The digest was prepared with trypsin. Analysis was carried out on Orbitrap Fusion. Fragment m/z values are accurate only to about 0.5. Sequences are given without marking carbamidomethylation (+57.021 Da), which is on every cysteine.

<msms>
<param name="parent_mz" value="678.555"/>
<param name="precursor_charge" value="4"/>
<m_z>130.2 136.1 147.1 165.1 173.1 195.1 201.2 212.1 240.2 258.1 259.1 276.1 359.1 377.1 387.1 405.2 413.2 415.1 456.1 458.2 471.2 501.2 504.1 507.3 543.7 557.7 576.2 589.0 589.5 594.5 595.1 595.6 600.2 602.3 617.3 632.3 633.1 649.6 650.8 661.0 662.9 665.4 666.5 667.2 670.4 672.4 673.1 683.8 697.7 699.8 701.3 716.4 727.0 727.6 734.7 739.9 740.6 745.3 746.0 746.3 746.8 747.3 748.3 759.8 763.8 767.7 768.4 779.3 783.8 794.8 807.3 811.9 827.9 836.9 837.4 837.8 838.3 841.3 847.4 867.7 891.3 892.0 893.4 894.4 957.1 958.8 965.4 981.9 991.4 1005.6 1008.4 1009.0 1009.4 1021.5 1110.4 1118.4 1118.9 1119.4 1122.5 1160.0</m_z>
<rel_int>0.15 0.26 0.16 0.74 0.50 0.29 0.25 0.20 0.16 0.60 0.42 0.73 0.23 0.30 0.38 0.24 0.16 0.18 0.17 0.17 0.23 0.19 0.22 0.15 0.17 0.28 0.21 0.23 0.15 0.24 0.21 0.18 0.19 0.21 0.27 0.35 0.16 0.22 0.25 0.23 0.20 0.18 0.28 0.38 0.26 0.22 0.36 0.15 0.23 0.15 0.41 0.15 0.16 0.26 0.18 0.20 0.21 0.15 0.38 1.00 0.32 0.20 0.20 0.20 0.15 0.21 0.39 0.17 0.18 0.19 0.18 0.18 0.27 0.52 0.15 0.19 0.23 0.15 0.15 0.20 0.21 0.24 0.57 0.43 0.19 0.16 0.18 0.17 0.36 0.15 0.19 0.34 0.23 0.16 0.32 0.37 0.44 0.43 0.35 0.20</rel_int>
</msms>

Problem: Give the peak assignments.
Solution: 136.1 = immonium Y, 147.1 = y1, 276.1 = b2 or y2, 359.1 = b3-H2O, 377.1 = b3, 405.2 = y3, 458.2 = b4-H2O, 504.1 = y4, 632.3 = y5, 633.1 = y5 isotope, 727.0 = b13^2+ or y18^3+, 746.0 = y19^3+, 746.3 = y6, 768.4 = y13^2+, 893.4 = y7, 965.4 = y16^2+, 1008.4 = y17^2+, 1021.5 = y8, 1118.9 = y19^2+, 1122.5 = y9

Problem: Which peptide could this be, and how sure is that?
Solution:
- M[+15.9949]QTVGYSEQHSTSHTQFNQVEEK [very strong, 99%]

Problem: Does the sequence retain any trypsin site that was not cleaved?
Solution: No.